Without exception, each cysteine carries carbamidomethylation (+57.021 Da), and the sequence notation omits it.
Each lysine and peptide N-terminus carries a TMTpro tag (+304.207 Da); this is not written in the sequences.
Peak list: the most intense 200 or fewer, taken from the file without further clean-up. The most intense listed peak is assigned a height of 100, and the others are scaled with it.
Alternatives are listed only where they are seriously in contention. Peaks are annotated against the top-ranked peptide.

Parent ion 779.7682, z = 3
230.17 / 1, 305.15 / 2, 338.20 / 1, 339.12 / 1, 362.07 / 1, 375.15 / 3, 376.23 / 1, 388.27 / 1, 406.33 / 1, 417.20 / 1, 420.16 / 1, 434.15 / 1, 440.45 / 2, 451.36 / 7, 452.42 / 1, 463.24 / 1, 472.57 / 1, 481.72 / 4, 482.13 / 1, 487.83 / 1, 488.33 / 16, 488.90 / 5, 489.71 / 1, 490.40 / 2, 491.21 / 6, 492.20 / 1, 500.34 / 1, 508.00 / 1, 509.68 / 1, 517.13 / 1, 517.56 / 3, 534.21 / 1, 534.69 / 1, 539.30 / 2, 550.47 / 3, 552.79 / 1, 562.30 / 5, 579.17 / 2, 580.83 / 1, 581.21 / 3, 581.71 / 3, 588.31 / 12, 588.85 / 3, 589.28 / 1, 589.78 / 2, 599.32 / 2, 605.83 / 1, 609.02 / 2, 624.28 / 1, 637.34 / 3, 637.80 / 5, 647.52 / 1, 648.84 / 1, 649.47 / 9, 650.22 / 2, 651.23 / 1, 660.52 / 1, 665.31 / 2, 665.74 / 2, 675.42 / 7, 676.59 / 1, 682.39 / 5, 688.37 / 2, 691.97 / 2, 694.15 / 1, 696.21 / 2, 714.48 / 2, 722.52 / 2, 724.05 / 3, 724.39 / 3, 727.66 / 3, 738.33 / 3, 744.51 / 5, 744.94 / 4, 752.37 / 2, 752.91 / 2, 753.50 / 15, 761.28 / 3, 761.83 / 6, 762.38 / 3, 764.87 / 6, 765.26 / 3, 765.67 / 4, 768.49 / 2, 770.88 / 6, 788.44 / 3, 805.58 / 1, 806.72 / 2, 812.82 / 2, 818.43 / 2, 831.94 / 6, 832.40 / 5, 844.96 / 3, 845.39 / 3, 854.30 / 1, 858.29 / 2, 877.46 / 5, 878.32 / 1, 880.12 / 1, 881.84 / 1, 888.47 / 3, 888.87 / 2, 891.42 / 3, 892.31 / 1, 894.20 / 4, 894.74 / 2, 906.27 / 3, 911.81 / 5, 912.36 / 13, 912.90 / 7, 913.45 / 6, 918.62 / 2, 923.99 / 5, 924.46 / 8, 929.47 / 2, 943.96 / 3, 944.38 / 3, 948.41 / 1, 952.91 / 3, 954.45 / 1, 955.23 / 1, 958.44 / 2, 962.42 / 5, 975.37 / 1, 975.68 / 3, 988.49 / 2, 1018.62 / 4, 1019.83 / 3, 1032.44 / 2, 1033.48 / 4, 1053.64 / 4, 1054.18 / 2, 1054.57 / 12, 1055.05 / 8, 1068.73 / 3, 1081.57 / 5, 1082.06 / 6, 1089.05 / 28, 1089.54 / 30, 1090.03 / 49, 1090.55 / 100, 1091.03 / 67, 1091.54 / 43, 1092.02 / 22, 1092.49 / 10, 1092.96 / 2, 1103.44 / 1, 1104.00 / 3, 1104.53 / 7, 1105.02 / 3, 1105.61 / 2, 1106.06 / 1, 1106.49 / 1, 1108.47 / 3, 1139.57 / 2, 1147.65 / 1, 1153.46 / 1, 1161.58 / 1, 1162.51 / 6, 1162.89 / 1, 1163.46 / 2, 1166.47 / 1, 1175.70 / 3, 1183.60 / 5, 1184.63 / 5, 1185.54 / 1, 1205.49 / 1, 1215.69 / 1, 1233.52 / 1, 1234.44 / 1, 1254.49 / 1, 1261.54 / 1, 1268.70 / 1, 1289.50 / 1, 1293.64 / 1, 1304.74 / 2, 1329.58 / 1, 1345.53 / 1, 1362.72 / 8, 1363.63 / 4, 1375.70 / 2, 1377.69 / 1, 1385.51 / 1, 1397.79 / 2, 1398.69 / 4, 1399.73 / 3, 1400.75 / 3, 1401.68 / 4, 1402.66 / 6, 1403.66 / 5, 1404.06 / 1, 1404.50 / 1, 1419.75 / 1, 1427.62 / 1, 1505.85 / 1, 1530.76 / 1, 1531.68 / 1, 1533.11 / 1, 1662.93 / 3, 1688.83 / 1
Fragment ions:
y(1)	451.36
y(1) isotope	452.42
y(6) 2+	488.33
b(2)	491.21
b(2) isotope	492.20
b(3)	562.30
y(8) 2+	588.31
y(3)	649.47
b(4)	675.42
b(4) isotope	676.59
y(11) 2+	724.05
y(13) 2+	831.94
b(14) 2+	844.96
b(6)	891.42
b(6) isotope	892.31
y(15) 2+	924.46
y(6)	975.68
b(8)	1033.48
y(8)	1175.70
b(11)	1362.72
b(11) isotope	1363.63
b(12)-H2O	1401.68
y(13)	1662.93
Putative peptide: GEAISEAAEAEGIRPTK (confidence 90%)
Calculated monoisotopic mass: 2336.2833 Da
Precursor error: -0.2 ppm
Explained intensity: 13%
Protein match: Uncharacterized protein (KY5_7844c, A0A291QMT0)
Protein positions: 142-158
Residues the ladder does not order: G1-E2, S5-E6, A10-E11, G12-R14, P15-T16

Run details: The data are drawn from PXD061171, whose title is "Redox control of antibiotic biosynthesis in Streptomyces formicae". The biological source of the sample is Streptomyces formicae. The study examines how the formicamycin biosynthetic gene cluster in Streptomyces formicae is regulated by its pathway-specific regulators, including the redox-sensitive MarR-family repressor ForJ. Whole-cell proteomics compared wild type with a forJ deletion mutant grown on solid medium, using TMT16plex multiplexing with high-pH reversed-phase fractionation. Cleaved with trypsin. The peptide ions were fragmented by CID; the mass spectrometer was Orbitrap Eclipse. The fragment scans are low resolution (about ±0.5 m/z).